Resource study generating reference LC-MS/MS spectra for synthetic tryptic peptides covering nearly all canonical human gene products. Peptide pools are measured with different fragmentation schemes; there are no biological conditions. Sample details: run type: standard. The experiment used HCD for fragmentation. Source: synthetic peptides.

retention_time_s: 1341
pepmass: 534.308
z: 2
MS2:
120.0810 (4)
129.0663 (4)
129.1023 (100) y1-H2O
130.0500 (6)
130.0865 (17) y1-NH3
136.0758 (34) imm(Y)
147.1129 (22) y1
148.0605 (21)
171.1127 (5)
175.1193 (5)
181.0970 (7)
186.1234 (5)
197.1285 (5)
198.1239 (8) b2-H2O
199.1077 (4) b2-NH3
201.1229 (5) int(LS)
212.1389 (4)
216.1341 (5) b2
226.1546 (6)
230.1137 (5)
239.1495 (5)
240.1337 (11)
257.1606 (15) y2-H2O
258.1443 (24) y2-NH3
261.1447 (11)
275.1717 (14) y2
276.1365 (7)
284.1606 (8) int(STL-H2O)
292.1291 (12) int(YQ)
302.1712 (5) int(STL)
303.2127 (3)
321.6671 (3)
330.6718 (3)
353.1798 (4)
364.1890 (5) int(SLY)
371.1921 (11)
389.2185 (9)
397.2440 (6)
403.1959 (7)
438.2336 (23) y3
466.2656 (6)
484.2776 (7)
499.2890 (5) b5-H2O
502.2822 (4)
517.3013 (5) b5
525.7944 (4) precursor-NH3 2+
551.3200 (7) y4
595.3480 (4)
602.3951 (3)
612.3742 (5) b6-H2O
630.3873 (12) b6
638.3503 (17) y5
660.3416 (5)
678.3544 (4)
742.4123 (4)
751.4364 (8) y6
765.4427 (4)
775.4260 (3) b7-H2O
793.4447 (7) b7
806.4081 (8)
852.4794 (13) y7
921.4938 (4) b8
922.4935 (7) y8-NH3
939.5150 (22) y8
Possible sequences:
  KSTLSLYQK - near certain
Modifications: none | Chemical formula: C48H82N12O15 | Calculated mass: 1066.6023 Da | Bond coverage: 8 of 8